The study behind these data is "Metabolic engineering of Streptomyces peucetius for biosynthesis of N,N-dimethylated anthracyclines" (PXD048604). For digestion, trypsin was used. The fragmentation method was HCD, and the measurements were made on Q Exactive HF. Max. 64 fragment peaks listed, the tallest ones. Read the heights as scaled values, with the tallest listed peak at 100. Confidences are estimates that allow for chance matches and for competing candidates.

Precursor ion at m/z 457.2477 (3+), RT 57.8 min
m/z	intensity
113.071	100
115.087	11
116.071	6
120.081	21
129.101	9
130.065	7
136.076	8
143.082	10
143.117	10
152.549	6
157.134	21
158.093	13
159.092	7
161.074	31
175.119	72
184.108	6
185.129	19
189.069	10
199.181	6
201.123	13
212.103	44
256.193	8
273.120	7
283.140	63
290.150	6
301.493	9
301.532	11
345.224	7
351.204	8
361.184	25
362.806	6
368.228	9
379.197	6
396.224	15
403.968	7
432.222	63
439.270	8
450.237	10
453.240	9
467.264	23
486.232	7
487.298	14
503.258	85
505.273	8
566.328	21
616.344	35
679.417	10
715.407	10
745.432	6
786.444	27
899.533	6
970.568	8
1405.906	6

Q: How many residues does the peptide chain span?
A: 14 residues long.

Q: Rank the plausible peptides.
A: GMPNAIAVLAAADR (confident)

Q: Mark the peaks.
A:
175.119  y1 +R
290.150  y2 +D
361.184  y3 +A
432.222  y4 +A
503.258  y5 +A
616.344  y6 +L
715.407  y7 +V
786.444  y8 +A
899.533  y9 +I
970.568  y10 +A
189.069  b2 +GM
158.093  y1-NH3
273.120  y2-NH3
486.232  y5-NH3
161.074  a2
115.087  AA-CO internal
143.082  AA internal
157.134  AI-CO internal
184.108  PN-CO internal
185.129  AI internal
212.103  PN internal
283.140  PNA internal
396.224  PNAI internal
467.264  PNAIA internal
566.328  PNAIAV internal

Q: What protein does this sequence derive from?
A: Fructose-1,6-bisphosphatase (glpX, A0ABY6IAY5), residues 112 to 125.

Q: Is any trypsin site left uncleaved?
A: Zero missed sites.